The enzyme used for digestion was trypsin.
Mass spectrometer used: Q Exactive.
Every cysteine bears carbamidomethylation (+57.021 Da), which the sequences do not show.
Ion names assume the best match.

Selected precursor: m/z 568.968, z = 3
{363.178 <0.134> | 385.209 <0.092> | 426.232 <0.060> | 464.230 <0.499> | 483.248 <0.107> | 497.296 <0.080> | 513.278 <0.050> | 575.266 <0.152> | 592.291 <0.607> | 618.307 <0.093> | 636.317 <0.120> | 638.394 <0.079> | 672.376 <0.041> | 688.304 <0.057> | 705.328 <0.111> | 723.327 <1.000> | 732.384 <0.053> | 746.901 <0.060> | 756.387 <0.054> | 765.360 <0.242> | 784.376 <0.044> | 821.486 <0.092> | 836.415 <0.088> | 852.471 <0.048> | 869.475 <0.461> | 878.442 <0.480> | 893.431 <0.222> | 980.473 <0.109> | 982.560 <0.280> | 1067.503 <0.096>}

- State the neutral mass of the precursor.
  1703.882 Da [(m/z − 1.00728) × 3].

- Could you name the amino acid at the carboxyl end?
  Arginine, R.

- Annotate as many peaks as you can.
  y3 +MGR at 363.18; y4 +T at 464.23; y5 +Q at 592.29; y6 +M at 723.33; y7 +I at 836.42; y8 +G at 893.43; y9 +S at 980.47; y10 +S at 1067.50; y12++ +PA at 618.31; b6 at 638.39; b9 +SSG at 869.48; b10 +I at 982.56; y5-NH3 at 575.27; y6-H2O at 705.33; b9-H2O++ at 426.23

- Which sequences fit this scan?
  LKDLPASSGIMQTMGR
Estimated confidence: almost certain, 99%

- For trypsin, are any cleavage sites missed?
  1: after K2.

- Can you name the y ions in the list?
  y3, y4, y5, y6, y7, y8, y9, y10 and y12.

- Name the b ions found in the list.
  b6, b9 and b10.